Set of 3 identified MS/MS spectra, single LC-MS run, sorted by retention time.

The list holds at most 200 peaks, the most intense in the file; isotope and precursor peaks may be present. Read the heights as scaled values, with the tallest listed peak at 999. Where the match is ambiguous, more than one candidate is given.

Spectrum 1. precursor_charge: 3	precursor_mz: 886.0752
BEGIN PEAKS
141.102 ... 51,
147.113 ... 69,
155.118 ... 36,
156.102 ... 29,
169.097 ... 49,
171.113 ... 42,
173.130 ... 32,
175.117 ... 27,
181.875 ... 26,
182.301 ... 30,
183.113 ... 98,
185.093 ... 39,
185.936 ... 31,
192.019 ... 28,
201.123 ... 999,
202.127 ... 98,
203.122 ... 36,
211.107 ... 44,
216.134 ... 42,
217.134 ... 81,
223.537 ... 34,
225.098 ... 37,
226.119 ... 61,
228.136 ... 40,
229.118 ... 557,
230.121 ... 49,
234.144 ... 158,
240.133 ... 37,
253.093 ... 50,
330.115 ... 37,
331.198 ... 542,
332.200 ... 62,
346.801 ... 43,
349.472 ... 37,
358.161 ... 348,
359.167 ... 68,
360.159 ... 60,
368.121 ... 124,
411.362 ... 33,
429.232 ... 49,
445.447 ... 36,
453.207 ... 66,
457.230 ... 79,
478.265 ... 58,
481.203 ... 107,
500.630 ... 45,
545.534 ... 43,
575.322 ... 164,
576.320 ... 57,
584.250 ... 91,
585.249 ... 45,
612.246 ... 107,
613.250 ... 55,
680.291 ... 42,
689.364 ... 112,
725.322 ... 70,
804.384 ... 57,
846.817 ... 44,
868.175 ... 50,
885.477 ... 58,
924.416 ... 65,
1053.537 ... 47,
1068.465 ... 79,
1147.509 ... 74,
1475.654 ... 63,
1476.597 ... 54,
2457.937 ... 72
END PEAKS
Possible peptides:
* DLEVMIDDHIAQQNDNDNPFPSK picked at isotope +1 [95%]
Cleavages seen: 12 of 22; Source protein: IMP-specific 5'-nucleotidase 1 (MMYC01_208321, A0A175VYH9)
Peak assignments:
| m/z | ion |
|---|---|
| 147.113 | y1 |
| 185.093 | internal-PS |
| 201.123 | a2 |
| 202.127 | a2 iso1 |
| 211.107 | b2-H2O |
| 216.134 | y2-H2O |
| 225.098 | internal-DH-CO |
| 229.118 | b2 |
| 230.121 | b2 iso1 |
| 234.144 | y2 |
| 253.093 | internal-DH |
| 331.198 | y3 |
| 332.200 | y3 iso1 |
| 358.161 | b3 |
| 359.167 | b3 iso1 |
| 360.159 | internal-EVM |
| 368.121 | internal-DDH |
| 429.232 | a4 |
| 457.230 | b4 |
| 478.265 | y4 |
| 481.203 | internal-IDDH |
| 575.322 | y5 |
| 576.320 | y5 iso1 |
| 689.364 | y6 |
| 804.384 | y7 |
| 1068.465 | b9 |
| 1147.509 | y10 |

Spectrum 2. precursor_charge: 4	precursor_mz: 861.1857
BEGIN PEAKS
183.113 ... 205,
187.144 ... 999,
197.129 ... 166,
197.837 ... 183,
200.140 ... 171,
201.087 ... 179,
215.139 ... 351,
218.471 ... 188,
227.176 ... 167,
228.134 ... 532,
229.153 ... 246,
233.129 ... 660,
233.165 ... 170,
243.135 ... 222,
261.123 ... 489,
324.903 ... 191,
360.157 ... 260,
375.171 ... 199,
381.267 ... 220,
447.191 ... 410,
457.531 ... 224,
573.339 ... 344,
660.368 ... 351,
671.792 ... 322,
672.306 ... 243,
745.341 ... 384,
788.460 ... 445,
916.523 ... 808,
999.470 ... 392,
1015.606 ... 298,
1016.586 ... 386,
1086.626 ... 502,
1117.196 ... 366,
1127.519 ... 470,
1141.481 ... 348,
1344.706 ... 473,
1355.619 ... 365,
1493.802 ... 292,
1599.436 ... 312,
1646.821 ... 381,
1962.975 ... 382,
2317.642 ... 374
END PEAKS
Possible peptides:
* INPYMSNPC(+57.02)HIELILTEAEEAVQKSEAVVR picked at isotope +1 [90%]
Cleavages seen: 8 of 29; Source protein: Large ribosomal subunit protein uL22 (MMYC01_204775, A0A175W5M6)
Peak assignments:
| m/z | ion |
|---|---|
| 200.140 | a2 |
| 228.134 | b2 |
| 573.339 | y5 |
| 660.368 | y6 |
| 788.460 | y7 |
| 916.523 | y8 |
| 1015.606 | y9 |
| 1086.626 | y10 |
| 1344.706 | y12 |

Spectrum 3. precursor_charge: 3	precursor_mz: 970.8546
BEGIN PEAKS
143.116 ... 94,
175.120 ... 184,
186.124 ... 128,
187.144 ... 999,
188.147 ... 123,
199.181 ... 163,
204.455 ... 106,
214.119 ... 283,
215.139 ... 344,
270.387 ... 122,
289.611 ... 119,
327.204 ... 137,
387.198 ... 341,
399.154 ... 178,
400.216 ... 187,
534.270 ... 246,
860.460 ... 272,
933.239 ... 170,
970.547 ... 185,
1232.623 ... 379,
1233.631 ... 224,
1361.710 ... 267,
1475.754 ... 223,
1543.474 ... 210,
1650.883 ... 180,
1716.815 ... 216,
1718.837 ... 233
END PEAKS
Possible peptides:
* TIESVNVIISTYLDKSLGDVQVFPDR picked at isotope +2 [90%]
Cleavages seen: 7 of 25; Source protein: Elongation factor 2 (MMYC01_204380, A0A175W8E2)
Peak assignments:
| m/z | ion |
|---|---|
| 175.120 | y1 |
| 186.124 | internal-VN-CO |
| 187.144 | a2 |
| 188.147 | a2 iso1 |
| 214.119 | internal-VN |
| 215.139 | b2 |
| 327.204 | internal-NVI |
| 387.198 | y3 |
| 534.270 | y4 |
| 860.460 | y7 |
| 1232.623 | y11 |
| 1233.631 | y11 iso1 |
| 1475.754 | y13 |

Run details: Biological source: Madurella mycetomatis. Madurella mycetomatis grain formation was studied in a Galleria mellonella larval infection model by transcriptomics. Mycelia grown 7 days in iron-deplete medium, ground in liquid nitrogen, SDS lysis, FASP tryptic digest; 250 ng peptides on Dionex RSLCnano with Q Exactive, 2 h 13 min gradient, Top15 DDA; Proteome Discoverer search. Experimental condition: strain: MM55; material: mycelia; treatment: iron limitation; time: 7 days; medium: iron-deplete yeast nitrogen base with glucose and glutamine, pH 6.5; extract: SDS lysate, FASP tryptic digest. Proteins were subjected to digestion with trypsin. Tandem mass spectra were obtained on Q Exactive by means of HCD fragmentation.